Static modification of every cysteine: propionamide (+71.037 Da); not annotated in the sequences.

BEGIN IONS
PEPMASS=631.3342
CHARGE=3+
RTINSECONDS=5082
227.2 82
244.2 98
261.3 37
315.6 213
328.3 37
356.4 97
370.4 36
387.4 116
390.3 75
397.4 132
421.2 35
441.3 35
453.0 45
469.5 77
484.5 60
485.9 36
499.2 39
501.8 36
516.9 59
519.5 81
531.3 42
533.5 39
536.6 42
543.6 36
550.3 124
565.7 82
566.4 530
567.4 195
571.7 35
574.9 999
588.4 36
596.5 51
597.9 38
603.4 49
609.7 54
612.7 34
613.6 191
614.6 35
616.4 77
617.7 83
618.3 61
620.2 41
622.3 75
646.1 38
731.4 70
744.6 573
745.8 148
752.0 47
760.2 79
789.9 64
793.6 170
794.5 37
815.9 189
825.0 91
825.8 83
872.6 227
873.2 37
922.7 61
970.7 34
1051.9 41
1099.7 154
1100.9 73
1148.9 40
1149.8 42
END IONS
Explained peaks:
y2-NH3 227.2
y2 244.2
y7++ 397.4
b4 484.5
b8++ 485.9
b9++ 550.3
y10++ 574.9
a5 603.4
b5-H2O 613.6
b5-H2O isotope 614.6
b6 744.6
b6 isotope 745.8
y7 793.6
y7 isotope 794.5
b14-H2O++ 815.9
b14++ 825.0
b8 970.7
b9 1099.7
Interpretation: KLELFLPEEYPM(ox)AAPK, 0.95
Precursor mass error: +0.3 ppm
Bonds covered: 5 of 15
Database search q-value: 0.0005
Measured neutral mass: 1890.981 Da
Specificity: one end was not made by the enzyme

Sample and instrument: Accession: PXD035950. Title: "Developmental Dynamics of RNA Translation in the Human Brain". The sample originates from Homo sapiens. Sample conditions: material: neurons. Digestion enzyme: trypsin. Note that the data were acquired on LTQ Orbitrap Velos with CID fragmentation. Low-resolution MS/MS; allow 0.5 m/z on fragment masses.